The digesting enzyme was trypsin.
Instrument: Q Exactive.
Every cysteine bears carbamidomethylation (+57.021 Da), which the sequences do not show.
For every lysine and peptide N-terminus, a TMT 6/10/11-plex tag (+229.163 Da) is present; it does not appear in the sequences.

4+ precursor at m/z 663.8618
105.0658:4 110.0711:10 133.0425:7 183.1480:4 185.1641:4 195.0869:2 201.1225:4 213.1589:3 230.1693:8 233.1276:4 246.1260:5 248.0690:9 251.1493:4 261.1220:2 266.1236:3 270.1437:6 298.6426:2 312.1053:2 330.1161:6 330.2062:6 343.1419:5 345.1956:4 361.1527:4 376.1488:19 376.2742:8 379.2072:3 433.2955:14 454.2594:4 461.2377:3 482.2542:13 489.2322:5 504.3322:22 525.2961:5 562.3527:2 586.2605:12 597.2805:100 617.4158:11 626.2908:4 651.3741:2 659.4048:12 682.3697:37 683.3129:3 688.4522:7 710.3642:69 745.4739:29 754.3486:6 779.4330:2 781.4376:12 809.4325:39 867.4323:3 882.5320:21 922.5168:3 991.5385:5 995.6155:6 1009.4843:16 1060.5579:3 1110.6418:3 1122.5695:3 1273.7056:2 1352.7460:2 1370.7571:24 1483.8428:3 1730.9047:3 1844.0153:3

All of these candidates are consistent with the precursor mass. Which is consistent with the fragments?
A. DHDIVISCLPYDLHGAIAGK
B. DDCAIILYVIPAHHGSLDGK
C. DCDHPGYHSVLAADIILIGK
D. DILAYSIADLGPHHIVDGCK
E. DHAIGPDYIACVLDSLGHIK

A, DHDIVISCLPYDLHGAIAGK. b and y ions matched: 19 for A, 4 for B, 3 for C, 2 for D and 4 for E.

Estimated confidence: 0.99
Fragment assignments:
376.2742 → y1
433.2955 → y2
504.3322 → y3
617.4158 → y4
688.4522 → y5
745.4739 → y6
882.5320 → y7
995.6155 → y8
1110.6418 → y9
1273.7056 → y10
1370.7571 → y11
1483.8428 → y12
1730.9047 → y14
345.1956 → b1
482.2542 → b2
597.2805 → b3
710.3642 → b4
809.4325 → b5
922.5168 → b6
1352.7460 → y11-18
991.5385 → b7-18
454.2594 → a2
682.3697 → a4
781.4376 → a5
185.1641 → int. IV-28
195.0869 → int. HG
201.1225 → int. IS
213.1589 → int. IV
233.1276 → int. PY-28
248.0690 → int. SC
251.1493 → int. LH
261.1220 → int. PY
266.1236 → int. HGA
343.1419 → int. ISC-18
361.1527 → int. ISC
376.1488 → int. PYD
379.2072 → int. LHGA
489.2322 → int. LPYD
626.2908 → int. PYDLH
683.3129 → int. PYDLHG
110.0711 → imm H
133.0425 → imm C(cam)
230.1693 → whole tag